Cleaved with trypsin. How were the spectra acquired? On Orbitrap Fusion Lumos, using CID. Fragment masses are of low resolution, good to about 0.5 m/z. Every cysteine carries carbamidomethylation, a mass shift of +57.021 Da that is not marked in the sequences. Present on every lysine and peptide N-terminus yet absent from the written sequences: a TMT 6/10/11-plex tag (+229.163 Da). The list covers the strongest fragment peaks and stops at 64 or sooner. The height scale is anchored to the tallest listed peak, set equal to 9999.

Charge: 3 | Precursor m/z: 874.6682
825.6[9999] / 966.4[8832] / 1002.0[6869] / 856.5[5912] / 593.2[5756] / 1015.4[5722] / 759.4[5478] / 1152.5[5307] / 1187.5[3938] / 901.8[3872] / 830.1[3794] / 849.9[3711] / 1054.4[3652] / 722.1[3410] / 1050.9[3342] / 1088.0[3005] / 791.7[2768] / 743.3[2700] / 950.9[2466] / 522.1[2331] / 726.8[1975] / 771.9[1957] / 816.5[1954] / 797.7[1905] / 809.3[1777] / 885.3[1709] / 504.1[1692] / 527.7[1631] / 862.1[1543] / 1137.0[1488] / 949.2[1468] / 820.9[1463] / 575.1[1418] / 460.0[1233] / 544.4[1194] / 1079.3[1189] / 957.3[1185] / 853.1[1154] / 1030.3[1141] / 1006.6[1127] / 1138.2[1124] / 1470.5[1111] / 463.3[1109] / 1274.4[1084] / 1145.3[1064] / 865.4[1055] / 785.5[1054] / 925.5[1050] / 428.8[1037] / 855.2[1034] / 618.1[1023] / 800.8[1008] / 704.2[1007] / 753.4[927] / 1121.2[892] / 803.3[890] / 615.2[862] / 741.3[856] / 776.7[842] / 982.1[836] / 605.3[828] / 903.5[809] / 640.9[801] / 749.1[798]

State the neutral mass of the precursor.
Multiplying (m/z − 1.00728) by 3 gives a neutral mass of 2620.983 Da.

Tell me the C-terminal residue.
Aspartate (D).

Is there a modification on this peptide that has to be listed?
Yes, the peptide has phosphorylation on S7 and oxidation on M12.

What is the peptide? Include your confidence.
AGEQQLS(ph)EPEDM(ox)EMEAGDTDD
Assignment confidence: 99%

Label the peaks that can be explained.
522.1 = y5 | 593.2 = y6 | 722.1 = y7 | 1470.5 = y13 | 615.2 = b4 | 743.3 = b5 | 856.5 = b6 | 1152.5 = b8 | 820.9 = b12^2 | 885.3 = b13^2 | 950.9 = b14^2 | 1015.4 = b15^2 | 1050.9 = b16^2 | 1079.3 = b17^2 | 1137.0 = b18^2 | 1187.5 = b19^2 | 504.1 = y5-H2O | 575.1 = y6-H2O | 925.5 = b7-H3PO4 | 1054.4 = b8-H3PO4 | 640.9 = b10-H3PO4^2 | 771.9 = b12-H3PO4^2 | 901.8 = b14-H3PO4^2 | 966.4 = b15-H3PO4^2 | 1002.0 = b16-H3PO4^2 | 1030.3 = b17-H3PO4^2 | 1088.0 = b18-H3PO4^2

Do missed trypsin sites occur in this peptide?
No.

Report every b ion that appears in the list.
b4, b5, b6, b8, b12, b13, b14, b15, b16, b17, b18 and b19.

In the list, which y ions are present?
y5, y6, y7 and y13.